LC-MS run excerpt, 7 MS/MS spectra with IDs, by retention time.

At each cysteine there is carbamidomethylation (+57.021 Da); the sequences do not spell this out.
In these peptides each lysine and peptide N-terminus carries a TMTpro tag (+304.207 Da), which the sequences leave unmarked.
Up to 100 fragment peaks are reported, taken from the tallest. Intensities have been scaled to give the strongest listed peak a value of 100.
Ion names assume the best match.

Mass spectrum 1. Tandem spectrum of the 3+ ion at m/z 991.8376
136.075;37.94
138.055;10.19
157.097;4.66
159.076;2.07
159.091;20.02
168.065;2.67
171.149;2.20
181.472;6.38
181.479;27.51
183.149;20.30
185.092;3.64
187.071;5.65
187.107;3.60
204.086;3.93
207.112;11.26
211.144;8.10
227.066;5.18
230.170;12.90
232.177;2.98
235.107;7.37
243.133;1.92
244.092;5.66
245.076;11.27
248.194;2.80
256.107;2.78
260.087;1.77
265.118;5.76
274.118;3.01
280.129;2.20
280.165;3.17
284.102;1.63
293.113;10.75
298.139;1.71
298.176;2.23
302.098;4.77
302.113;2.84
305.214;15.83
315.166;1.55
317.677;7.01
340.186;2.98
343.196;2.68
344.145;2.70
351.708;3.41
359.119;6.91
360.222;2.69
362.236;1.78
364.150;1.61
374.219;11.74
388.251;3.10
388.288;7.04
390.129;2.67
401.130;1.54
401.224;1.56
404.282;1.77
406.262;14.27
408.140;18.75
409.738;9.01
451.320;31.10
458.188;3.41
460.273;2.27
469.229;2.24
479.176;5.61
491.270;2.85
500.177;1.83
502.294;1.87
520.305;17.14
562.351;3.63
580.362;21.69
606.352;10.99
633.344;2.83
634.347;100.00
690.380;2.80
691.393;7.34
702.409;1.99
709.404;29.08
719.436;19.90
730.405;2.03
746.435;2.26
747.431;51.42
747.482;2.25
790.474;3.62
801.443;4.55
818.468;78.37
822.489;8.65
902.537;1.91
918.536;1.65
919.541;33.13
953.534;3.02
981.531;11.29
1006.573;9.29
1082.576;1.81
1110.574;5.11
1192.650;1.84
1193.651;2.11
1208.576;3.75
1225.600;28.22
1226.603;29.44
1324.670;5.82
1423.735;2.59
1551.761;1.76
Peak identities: y1 = 451.320, y2 = 580.362, y3 = 709.404, y4 = 822.489, y5 = 919.541, y5^2 = 460.273, y6 = 1006.573, y7 = 1192.650, b1 = 406.262, b2 = 520.305, b3 = 634.347, b4 = 747.431, b5 = 818.468, b6 = 981.531, b7 = 1110.574, b8 = 1225.600, b9 = 1324.670, b10 = 1423.735, y2-18 = 562.351, y3-18 = 691.393, b2-18 = 502.294, b4-17 = 730.405, b5-17 = 801.443, b8-17 = 1208.576, a3 = 606.352, a4 = 719.436, a5 = 790.474, a6 = 953.534, a7 = 1082.576, internal VG = 157.097, internal GE-28 = 159.076, internal PI-28 = 183.149, internal SP = 185.092, internal GE = 187.071, internal AY-28 = 207.112, internal PI = 211.144, internal ED-18 = 227.066, internal AY = 235.107, internal IE = 243.133, internal GGE = 244.092, internal ED = 245.076, internal WS-18 = 256.107, internal YE-28 = 265.118, internal WS = 274.118, internal SPI-18 = 280.165, internal YE = 293.113, internal SPI = 298.176, internal GED = 302.098, internal DW = 302.113, internal PIE = 340.186, internal EDV = 344.145, internal GGED = 359.119, internal AYE = 364.150, internal YED-18 = 390.129, internal YED = 408.140, internal PIEE = 469.229, internal AYED = 479.176, Y immonium = 136.075, W immonium = 159.091, tag ion = 305.214, y7+i = 1193.651, b8+i = 1226.603
Putative peptide: TNNIAYEDVVGGEDWSPIEEK
Confidence: very strong
Mods: only the fixed ones
Monoisotopic mass: 2972.4900 Da
Matched intensity: 83%
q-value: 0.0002
Protein: Secretogranin-2 (Scg2, Q03517)
Residues: 238-258
Protein's organism: Mus musculus

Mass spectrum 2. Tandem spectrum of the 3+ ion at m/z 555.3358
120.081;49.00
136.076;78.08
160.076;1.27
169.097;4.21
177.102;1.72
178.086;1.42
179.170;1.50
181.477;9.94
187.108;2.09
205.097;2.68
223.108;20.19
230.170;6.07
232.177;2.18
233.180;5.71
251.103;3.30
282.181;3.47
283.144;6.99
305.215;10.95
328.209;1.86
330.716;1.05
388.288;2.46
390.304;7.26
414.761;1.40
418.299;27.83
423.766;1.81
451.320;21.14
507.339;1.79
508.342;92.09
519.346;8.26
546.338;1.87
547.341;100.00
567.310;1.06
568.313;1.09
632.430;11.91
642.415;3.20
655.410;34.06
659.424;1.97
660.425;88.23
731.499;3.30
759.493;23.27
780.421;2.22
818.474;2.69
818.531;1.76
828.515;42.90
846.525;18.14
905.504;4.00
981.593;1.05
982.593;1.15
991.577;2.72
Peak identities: y1 = 451.320, y2 = 508.342, y3 = 655.410, y3^2 = 328.209, y4 = 818.474, y5 = 905.504, b1 = 418.299, b2 = 547.341, b3 = 660.425, b4 = 759.493, b5 = 846.525, b3-18 = 642.415, b5-18 = 828.515, b6-18 = 991.577, a1 = 390.304, a2 = 519.346, a3 = 632.430, a4 = 731.499, a5 = 818.531, internal VS-18 = 169.097, internal FG-28 = 177.102, internal VS = 187.108, internal FG = 205.097, internal SY-28 = 223.108, internal SY = 251.103, F immonium = 120.081, Y immonium = 136.076, tag ion = 305.215
Putative peptide: LELVSYFGK
Confidence: very strong
Mods: only the fixed ones
Monoisotopic mass: 1662.9842 Da
Matched intensity: 92%
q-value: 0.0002
Protein: 2',3'-cyclic-nucleotide 3'-phosphodiesterase (Cnp, P16330)
Residues: 235-243
Protein's organism: Mus musculus

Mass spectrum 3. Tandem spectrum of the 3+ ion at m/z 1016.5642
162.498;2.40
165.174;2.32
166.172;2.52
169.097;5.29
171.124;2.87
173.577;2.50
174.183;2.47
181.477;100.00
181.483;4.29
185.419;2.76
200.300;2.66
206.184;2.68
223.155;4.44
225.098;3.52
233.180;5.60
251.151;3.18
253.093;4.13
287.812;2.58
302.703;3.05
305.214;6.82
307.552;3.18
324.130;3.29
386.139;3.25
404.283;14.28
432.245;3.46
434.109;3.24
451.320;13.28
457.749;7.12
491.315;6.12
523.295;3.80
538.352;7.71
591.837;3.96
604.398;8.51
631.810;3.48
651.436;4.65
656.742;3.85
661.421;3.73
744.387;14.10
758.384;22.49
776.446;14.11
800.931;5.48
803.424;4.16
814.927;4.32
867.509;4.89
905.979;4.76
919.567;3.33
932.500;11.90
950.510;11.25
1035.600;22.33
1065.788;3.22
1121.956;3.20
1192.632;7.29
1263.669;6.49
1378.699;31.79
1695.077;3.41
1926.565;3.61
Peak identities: y1 = 451.320, y2 = 538.352, y3 = 651.436, y5 = 867.509, y7 = 1035.600, b1 = 404.283, b2 = 491.315, b3 = 604.398, b4 = 661.421, b5 = 776.446, b7 = 950.510, b9 = 1192.632, b10 = 1263.669, b11 = 1378.699, b12^2 = 758.384, b13^2 = 814.927, b7-18 = 932.500, b15-18^2 = 905.979, internal PA = 169.097, internal HI-28 = 223.155, internal DH-28 = 225.098, internal HI = 251.151, internal DH = 253.093, internal ADH = 324.130, tag ion = 305.214
Putative peptide: VSLGDSSLEADHIISAIPASELSK
Confidence: very strong
Mods: only the fixed ones
Monoisotopic mass: 3046.6683 Da
Matched intensity: 52%
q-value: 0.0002
Protein: Protoporphyrinogen oxidase (Ppox, P51175)
Residues: 270-293
Protein's organism: Mus musculus

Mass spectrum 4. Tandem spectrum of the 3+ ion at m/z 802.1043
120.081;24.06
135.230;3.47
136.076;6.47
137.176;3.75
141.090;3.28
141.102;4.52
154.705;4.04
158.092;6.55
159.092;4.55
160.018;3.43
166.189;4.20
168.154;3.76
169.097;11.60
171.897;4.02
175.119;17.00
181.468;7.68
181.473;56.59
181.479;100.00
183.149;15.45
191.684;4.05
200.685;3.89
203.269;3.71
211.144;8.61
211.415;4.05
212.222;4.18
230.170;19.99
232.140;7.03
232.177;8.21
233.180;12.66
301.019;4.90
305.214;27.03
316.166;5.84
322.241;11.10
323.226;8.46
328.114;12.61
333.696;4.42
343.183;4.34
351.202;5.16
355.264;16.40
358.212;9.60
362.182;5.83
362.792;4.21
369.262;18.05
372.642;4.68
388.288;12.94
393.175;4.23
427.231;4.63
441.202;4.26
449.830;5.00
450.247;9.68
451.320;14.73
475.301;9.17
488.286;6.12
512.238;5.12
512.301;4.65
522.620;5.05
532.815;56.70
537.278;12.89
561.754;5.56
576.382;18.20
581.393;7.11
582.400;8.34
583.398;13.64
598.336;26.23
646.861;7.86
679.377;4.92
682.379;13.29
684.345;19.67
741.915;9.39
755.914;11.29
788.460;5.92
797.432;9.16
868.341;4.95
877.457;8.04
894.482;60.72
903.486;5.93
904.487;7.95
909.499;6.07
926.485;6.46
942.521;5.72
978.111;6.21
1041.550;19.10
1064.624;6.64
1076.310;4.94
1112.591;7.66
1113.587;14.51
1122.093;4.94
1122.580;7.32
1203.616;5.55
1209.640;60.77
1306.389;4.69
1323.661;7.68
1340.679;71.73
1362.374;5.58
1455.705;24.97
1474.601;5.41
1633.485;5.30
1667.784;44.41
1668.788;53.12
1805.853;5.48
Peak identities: y1 = 175.119, y2 = 232.140, y4 = 450.247, y5 = 537.278, y6 = 684.345, y7 = 797.432, y8 = 894.482, y9 = 1041.550, y10 = 1112.591, y11 = 1209.640, y12 = 1340.679, y13 = 1455.705, y15 = 1667.784, b1^2 = 369.262, b3^2 = 475.301, b4 = 1064.624, b4^2 = 532.815, b5^2 = 598.336, b6^2 = 646.861, b7^2 = 682.379, b8^2 = 755.914, y1-17 = 158.092, y3-17 = 362.182, y8-17 = 877.457, y12-17 = 1323.661, internal PA-28 = 141.102, internal PA = 169.097, internal PL-28 = 183.149, internal PL = 211.144, internal PAF = 316.166, internal PDD = 328.114, internal FPL = 358.212, F immonium = 120.081, tag ion = 305.214, y15+i = 1668.788
Putative peptide: KPDDMPAFPLFSAFGR
Confidence: very strong
Mods: only the fixed ones
Monoisotopic mass: 2403.2906 Da
Matched intensity: 55%
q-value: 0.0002
Protein: Choline transporter-like protein 2 (Slc44a2, Q8BY89)
Residues: 481-496
Protein's organism: Mus musculus

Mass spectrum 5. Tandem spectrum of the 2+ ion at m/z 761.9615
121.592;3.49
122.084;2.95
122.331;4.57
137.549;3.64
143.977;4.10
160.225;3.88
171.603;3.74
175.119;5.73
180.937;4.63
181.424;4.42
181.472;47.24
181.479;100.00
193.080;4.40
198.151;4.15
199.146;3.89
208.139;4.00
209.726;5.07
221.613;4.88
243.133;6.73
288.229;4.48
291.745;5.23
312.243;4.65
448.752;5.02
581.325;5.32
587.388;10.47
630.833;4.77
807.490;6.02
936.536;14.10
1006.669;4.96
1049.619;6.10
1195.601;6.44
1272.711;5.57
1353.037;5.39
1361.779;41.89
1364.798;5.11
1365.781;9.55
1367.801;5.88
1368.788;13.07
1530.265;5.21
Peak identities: y1 = 175.119, y5 = 587.388, b2 = 581.325, b4 = 807.490, b5 = 936.536, b6 = 1049.619
Putative peptide: EFLLELLVSR
Confidence: strong
Mods: only the fixed ones
Monoisotopic mass: 1521.9091 Da
Matched intensity: 12%
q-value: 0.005

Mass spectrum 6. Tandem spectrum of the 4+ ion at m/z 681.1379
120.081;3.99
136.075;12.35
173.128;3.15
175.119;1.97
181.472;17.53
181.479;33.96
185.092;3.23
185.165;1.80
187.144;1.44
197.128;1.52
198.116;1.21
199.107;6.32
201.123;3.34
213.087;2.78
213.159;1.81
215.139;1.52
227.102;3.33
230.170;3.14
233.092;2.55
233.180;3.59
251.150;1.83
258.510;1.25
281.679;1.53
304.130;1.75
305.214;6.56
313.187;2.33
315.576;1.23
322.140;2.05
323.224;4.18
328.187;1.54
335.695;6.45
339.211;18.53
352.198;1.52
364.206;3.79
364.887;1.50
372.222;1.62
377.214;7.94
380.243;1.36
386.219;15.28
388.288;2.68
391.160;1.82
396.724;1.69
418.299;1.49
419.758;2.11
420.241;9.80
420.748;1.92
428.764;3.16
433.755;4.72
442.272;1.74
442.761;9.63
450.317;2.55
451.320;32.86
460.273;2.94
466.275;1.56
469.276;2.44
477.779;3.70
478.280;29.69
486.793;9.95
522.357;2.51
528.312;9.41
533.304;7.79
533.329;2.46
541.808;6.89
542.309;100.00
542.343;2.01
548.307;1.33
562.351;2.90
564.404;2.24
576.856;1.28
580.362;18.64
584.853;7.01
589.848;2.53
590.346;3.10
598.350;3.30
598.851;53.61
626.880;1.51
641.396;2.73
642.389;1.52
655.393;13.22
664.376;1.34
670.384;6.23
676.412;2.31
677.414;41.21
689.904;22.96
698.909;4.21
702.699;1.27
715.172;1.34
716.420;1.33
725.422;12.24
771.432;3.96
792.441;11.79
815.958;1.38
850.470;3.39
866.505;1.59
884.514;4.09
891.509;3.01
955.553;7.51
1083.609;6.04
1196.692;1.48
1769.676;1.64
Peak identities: y1 = 451.320, y2 = 580.362, y3 = 677.414, y3^2 = 339.211, y4 = 792.441, y4^2 = 396.724, y5 = 891.509, b1 = 420.241, b2 = 533.329, b3 = 670.384, b3^2 = 335.695, b4 = 771.432, b4^2 = 386.219, b5 = 884.514, b5^2 = 442.761, b6 = 955.553, b6^2 = 478.280, b7 = 1083.609, b7^2 = 542.309, b8 = 1196.692, b8^2 = 598.851, b9^2 = 655.393, b10^2 = 698.909, b12^2 = 815.958, y2-18 = 562.351, y2-18^2 = 281.679, b4-18^2 = 377.214, b5-18 = 866.505, b5-18^2 = 433.755, b6-18^2 = 469.276, b7-18^2 = 533.304, b8-18^2 = 589.848, b10-18^2 = 689.904, b11-18^2 = 725.422, b13-18^2 = 850.470, a3 = 642.389, internal IS-28 = 173.128, internal DP-28 = 185.092, internal LV-28 = 185.165, internal TL-28 = 187.144, internal TL-18 = 197.128, internal PE-28 = 199.107, internal IS = 201.123, internal DP = 213.087, internal LV = 213.159, internal TL = 215.139, internal PE = 227.102, internal IH = 251.150, internal SAY-18 = 304.130, internal LAQ = 313.187, internal SAY = 322.140, internal LVD = 328.187, internal IHT = 352.198, Y immonium = 136.075, tag ion = 305.214, b8-18^2+i = 590.346
Putative peptide: DIHTLAQLISAYSLVDPEK
Confidence: very strong
Mods: only the fixed ones
Monoisotopic mass: 2720.5246 Da
Matched intensity: 76%
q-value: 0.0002

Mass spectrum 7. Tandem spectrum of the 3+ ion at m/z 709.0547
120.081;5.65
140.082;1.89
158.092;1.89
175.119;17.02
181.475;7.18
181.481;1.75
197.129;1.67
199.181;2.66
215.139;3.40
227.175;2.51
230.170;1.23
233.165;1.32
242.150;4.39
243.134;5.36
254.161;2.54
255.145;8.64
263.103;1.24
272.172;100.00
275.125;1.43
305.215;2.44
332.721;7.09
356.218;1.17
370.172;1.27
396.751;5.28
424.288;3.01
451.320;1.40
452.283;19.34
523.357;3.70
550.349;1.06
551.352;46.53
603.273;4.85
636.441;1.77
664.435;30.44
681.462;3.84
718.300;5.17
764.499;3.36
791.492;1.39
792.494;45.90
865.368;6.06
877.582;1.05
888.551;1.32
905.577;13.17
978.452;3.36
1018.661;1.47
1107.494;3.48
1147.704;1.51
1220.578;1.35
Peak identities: y1 = 175.119, y2 = 272.172, y5 = 603.273, y6 = 718.300, y7 = 865.368, y8 = 978.452, y9 = 1107.494, y10 = 1220.578, b1 = 452.283, b2 = 551.352, b3 = 664.435, b4 = 792.494, b5 = 905.577, b6 = 1018.661, b7 = 1147.704, y1-17 = 158.092, y2-18 = 254.161, y2-17 = 255.145, y3-17 = 370.172, b5-17 = 888.551, a1 = 424.288, a2 = 523.357, a3 = 636.441, a4 = 764.499, a5 = 877.582, internal LL-28 = 199.181, internal LE-28 = 215.139, internal LL = 227.175, internal LQ = 242.150, internal LE = 243.134, internal FD = 263.103, internal LLE = 356.218, F immonium = 120.081, tag ion = 305.215
Putative peptide: FVLQLLELFDSEDPR
Confidence: very strong
Mods: only the fixed ones
Monoisotopic mass: 2124.1428 Da
Matched intensity: 91%
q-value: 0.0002

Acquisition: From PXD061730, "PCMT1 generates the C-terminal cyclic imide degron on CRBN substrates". Species in the dataset: Homo sapiens and Mus musculus. The study tests whether the enzyme PCMT1 forms the C-terminal cyclic imide degron recognised by cereblon (CRBN), and how PCMT1 and CRBN regulate substrates such as GLUL and PPA1. The deposited runs are high-pH fractions of one TMT-multiplexed proteome of hippocampus from wild-type and Crbn knockout mice, with 4 mice per genotype. Sample conditions: run type: fraction series; material: hippocampus; tmt channels: wild type and Crbn knockout mice (4 each); fraction: 10. Protein cleavage by trypsin. MS/MS on Orbitrap Eclipse, fragmentation by HCD.